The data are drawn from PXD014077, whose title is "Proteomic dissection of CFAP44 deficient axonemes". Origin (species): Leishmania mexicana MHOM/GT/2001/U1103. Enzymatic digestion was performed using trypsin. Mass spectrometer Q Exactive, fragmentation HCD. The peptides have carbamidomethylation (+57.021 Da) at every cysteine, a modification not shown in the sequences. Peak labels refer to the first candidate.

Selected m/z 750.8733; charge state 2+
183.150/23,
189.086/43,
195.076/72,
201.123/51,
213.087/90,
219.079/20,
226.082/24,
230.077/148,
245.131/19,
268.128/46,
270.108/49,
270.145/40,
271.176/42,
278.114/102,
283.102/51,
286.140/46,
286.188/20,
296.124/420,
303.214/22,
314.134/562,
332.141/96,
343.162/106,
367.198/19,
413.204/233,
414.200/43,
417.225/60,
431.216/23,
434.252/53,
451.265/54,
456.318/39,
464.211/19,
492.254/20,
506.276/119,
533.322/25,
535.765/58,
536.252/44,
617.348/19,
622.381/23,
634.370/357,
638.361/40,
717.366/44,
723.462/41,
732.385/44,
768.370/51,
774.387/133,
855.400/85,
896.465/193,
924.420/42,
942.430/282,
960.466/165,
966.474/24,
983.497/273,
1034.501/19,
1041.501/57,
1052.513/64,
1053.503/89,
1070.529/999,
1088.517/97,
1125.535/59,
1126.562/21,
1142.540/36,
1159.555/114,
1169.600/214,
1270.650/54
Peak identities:
303.214 → y2 +RK
434.252 → y3 +M
533.322 → y4 +V
634.370 → y5 +T
896.465 → y7 +FD
983.497 → y8 +S
492.254 → y8^2
1070.529 → y9 +S
535.765 → y9^2
1169.600 → y10 +V
1270.650 → y11 +T
332.141 → b3 +(+42.01)-TST
431.216 → b4 +V
286.188 → y2-17
417.225 → y3-17
617.348 → y5-17
966.474 → y8-17
1052.513 → y9-18
1053.503 → y9-17
213.087 → b2-18
314.134 → b3-18
413.204 → b4-18
189.086 → internal ST
201.123 → internal TV
Possible identities:
1. (+42.01)-TSTVSSFDTVMRK - 99%
Modifications: acetylation on the N-terminus
Formula: C63H105N17O23S
Calculated monoisotopic mass: 1499.7290 Da
Precursor error: +2.0 ppm
Cleavages seen: 9 of 12
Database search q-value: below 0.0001
From protein: EF-hand domain-containing protein (LMXM_11_0810, E9ANM5)
Residues whose order the peaks leave open: T1-S2, F7-D8, R12-K13